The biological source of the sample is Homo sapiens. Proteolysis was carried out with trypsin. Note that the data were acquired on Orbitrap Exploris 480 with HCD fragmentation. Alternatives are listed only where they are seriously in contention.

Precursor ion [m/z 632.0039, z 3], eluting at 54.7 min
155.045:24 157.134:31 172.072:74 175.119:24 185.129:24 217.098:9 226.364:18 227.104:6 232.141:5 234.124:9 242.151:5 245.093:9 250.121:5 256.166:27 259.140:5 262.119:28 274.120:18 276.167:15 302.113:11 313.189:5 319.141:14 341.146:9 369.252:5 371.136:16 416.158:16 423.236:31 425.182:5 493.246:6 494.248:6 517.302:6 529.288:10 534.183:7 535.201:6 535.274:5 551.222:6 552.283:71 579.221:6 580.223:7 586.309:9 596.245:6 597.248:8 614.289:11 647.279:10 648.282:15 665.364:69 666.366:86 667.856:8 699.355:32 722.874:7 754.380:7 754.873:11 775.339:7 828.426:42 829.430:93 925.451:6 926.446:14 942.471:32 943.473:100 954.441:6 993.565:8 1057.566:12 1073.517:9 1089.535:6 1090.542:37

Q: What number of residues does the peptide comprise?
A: 17 residues.

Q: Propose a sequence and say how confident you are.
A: AIALQPENPM[+15.9949]AHFLLGR
Posterior probability: 0.98
Runners-up: none in contention

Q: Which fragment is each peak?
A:
157.134: a2
175.119: y1
185.129: b2
232.141: y2
256.166: b3
313.189: int. ALQ
341.146: int. PEN
369.252: b4
529.288: y9^2
586.309: y10^2
699.355: y12^2
754.380: y13-H2O^2
754.873: y13-NH3^2
993.565: y9-CH4SO
1057.566: y9
Probable co-eluting peptide: GNFNYIEFTR (2+), giving b2 172.072, y2 276.167, b3 319.141, y3 423.236, y4 552.283, b5 596.245, y5 665.364, y6 828.426, y7 942.471, y8 1089.535